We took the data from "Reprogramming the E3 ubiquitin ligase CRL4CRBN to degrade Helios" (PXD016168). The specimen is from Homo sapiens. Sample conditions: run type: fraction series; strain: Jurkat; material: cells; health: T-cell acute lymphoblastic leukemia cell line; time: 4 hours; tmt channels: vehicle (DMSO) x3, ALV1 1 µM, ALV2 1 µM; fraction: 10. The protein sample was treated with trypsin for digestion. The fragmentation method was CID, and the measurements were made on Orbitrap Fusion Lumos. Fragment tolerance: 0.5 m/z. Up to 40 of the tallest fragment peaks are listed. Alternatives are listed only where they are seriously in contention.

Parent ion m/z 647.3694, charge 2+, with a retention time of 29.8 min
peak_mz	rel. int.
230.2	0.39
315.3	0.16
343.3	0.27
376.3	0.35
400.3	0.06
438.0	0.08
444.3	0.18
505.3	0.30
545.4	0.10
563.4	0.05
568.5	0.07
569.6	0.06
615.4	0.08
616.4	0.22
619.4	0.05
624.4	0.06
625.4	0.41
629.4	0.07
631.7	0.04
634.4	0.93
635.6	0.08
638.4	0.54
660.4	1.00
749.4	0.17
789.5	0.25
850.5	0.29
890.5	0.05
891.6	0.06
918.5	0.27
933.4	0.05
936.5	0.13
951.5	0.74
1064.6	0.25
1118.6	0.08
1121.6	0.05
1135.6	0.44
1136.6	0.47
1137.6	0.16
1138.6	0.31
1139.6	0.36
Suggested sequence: (tmt)-LTTDEEK(tmt)
Estimated confidence: 0.99
Formula: C50[13C]8H98N10[15N]2O20
Calculated mass: 1292.7229 Da
Mass error: +1.0 ppm
Matched intensity: 61%
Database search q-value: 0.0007
Order not fixed by the main ion series: none
Ions assigned: 376.3: y1 | 505.3: y2 | 634.4: y3 | 749.4: y4 | 850.5: y5 | 951.5: y6 | 343.3: b1 | 444.3: b2 | 545.4: b3 | 660.4: b4 | 789.5: b5 | 918.5: b6 | 616.4: y3-H2O | 933.4: y6-H2O | 315.3: a1 | 890.5: a6 | 638.4: p-H2O²⁺